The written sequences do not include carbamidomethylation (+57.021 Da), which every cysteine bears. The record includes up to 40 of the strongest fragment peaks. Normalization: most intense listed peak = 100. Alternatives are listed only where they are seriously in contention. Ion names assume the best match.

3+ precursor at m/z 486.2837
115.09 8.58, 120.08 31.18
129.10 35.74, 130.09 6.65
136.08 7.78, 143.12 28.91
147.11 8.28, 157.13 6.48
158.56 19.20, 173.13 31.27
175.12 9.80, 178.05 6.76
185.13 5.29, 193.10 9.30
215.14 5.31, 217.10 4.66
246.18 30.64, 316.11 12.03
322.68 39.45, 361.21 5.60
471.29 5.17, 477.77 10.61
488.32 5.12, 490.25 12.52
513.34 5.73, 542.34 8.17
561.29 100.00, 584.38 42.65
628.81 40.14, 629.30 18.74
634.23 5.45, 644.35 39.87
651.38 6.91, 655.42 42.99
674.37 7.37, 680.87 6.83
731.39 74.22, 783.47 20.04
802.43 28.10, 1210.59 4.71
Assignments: y1 +K 147.11, y2 +V 246.18, y3 +D 361.21, y4 +E 490.25, y5 +A 561.29, y6 +I 674.37, y7 +G 731.39, y8 +A 802.43, b5 513.34, b6 +A 584.38, b7 +A 655.42, b9 +AG 783.47, y1-H2O 129.10, y1-NH3 130.09, int. AI-CO 157.13, int. AI 185.13, int. AED 316.11
Candidate sequences:
* SKAILAAAGIAEDVK, secure
Modifications: none | Chemical formula: C64H113N17O21 | Monoisotopic mass: 1455.8297 Da | Intensity explained: 56% | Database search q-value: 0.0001 | Protein: Small ribosomal subunit protein uS13 (rpsM, P0A7T1) | Protein positions: 30-44

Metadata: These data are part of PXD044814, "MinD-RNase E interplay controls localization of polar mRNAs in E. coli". Taxonomy: Escherichia coli. Sample conditions: strain: chi1488 (minicell-producing); material: minicells (cell poles); extract: anti-GFP pull-down of MS2-GFP-bound RNA, on-bead tryptic digest. The digest was prepared with trypsin. The spectra were recorded on Q Exactive Plus. Processing: isotope clusters collapsed and converted to charge 1; other peaks left as measured.